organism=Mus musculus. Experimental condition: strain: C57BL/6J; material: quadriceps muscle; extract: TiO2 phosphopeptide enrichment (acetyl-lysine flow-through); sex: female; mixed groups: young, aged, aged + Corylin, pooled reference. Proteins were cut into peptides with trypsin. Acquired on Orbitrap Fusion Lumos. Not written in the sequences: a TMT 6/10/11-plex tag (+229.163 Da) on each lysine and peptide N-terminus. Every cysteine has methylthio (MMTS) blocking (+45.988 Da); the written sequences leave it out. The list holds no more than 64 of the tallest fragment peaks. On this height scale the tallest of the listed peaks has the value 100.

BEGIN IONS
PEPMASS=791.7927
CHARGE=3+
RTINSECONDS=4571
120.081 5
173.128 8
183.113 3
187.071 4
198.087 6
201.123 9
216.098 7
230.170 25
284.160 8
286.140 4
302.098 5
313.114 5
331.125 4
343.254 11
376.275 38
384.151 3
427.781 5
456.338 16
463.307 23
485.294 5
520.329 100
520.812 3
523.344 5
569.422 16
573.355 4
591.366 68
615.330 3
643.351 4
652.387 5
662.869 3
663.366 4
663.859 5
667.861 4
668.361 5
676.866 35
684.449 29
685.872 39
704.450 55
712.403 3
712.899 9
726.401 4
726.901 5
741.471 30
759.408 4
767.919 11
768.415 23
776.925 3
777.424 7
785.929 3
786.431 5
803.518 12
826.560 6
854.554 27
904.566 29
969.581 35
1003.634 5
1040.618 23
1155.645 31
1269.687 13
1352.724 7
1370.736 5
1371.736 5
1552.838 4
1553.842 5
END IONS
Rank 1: IILDGLDADNTVTVIAGSK
Reliability: confident
Alternative assignments: n/a
Modifications: only the fixed ones
Mass error: -0.2 ppm
Intensity explained: 76%
Cleavages seen: 18 of 18
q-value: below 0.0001
Species: Mus musculus
Order not fixed by the main ion series: none
Fragment matches:
y1 376.275
y2 463.307
y3 520.329
y4 591.366
y5 704.450
y6 803.518
y7 904.566
y8 1003.634
b1 343.254
b2 456.338
b3 569.422
b4 684.449
b5 741.471
b6 854.554
b7 969.581
b8 1040.618
b9 1155.645
b10 1269.687
b11 1370.736
y4-H2O 573.355
b11-H2O 1352.724
b13-H2O 1552.838
a6 826.560
int(TV-CO) 173.128
int(TV-H2O) 183.113
int(DA) 187.071
int(NT-H2O) 198.087
int(TV) 201.123
int(NT) 216.098
int(LDG) 286.140
int(DAD) 302.098
int(DNT-H2O) 313.114
int(DNT) 331.125
tag ion 230.170
b11 M+1 1371.736
b13-H2O M+1 1553.842